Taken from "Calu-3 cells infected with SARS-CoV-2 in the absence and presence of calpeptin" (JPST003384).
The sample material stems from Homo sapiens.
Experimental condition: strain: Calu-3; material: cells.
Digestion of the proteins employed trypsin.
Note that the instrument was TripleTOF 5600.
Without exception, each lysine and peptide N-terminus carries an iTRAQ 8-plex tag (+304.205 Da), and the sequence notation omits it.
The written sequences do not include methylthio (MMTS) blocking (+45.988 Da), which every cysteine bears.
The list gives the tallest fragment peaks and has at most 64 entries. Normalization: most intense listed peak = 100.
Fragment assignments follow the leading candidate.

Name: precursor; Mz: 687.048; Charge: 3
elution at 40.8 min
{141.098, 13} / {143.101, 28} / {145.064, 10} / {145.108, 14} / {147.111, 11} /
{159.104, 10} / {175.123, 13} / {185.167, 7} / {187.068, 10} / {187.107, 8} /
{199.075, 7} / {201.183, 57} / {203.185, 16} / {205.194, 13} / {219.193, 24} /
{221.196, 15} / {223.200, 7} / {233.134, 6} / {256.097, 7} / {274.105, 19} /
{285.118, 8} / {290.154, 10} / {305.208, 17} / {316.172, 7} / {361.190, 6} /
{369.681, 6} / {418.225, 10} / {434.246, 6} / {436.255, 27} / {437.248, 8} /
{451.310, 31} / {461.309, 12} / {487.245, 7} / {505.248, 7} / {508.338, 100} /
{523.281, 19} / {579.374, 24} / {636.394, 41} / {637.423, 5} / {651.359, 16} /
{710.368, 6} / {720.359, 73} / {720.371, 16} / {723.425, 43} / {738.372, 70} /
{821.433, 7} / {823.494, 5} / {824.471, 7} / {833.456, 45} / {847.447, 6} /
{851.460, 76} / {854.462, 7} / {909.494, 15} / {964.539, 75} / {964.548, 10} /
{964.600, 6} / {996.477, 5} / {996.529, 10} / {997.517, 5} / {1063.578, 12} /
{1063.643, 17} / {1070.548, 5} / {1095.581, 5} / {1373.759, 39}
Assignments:
508.338 y(2)
851.460 b(5)
738.372 b(4)
833.456 b(5)-H2O
723.425 y(5)
636.394 y(4)
451.310 y(1)
436.255 b(1)
579.374 y(3)
523.281 b(2)
720.371 b(4)-H2O
909.494 y(7)
964.548 b(6)
996.529 y(8)
187.068 int GE
418.225 y(6)-NH3²⁺
187.107 int VS
1095.581 y(9)
Sequence: MSQSIIVSGESGAGK
Chance of being right: 99%
PTMs: only the fixed ones | Elemental formula: C73[13C]14H151N23[15N]2O29S | Calculated monoisotopic mass: 2058.1241 Da | Intensity explained: 46% | Source protein: Unconventional myosin-VI (MYO6, Q9UM54) | Position in protein: 143-157 | Taxon: Homo sapiens | Measured neutral mass: 2058.122 Da | Order taken from the database: Q3-S4, G9-E10